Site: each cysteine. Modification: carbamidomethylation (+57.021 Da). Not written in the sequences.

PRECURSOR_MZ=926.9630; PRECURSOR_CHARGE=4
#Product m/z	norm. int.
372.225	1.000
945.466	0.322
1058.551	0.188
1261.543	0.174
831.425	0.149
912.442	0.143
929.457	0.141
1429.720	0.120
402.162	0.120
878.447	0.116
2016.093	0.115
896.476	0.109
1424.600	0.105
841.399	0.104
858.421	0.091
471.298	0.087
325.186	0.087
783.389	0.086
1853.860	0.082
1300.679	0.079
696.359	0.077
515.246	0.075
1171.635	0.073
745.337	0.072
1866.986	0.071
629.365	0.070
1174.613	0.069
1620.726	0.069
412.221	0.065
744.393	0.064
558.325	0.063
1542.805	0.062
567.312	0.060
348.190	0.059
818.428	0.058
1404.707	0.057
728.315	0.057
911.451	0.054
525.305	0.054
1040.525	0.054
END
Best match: NTGEITELAGCDYLTISPNLLEELLNSDASVPQK
How sure: high
Mods: only the fixed ones
Molecular formula: C159H258N40O59S
Theoretical neutral mass: 3703.8139 Da
Precursor mass error: +2.4 ppm
Intensity explained: 82%
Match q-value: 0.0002
Protein's organism: Sordaria macrospora
Observed mass: 3703.823 Da
Fragment annotation: 372.225 y3 | 945.466 y9 | 1058.551 y10 | 1261.543 b12 | 831.425 y8 | 912.442 b9-NH3 | 929.457 b9 | 1429.720 y13 | 402.162 b4 | 1424.600 b13 | 841.399 b8-NH3 | 858.421 b8 | 471.298 y4 | 325.186 int. PNL | 1300.679 y12 | 696.359 int. PNLLEE | 515.246 b5 | 1171.635 y11 | 745.337 b7 | 1866.986 y17 | 629.365 y6 | 1620.726 b15-H2O | 412.221 int. ISPN | 744.393 y7 | 558.325 y5 | 1542.805 y14 | 567.312 int. PNLLE | 728.315 b7-NH3 | 911.451 b9-H2O

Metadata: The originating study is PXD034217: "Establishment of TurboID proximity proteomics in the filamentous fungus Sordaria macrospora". The material is from Sordaria macrospora. Proteins were proteolysed with trypsin. MS used: Q Exactive HF. Charge deconvolution was applied to those fragments whose charge was readable.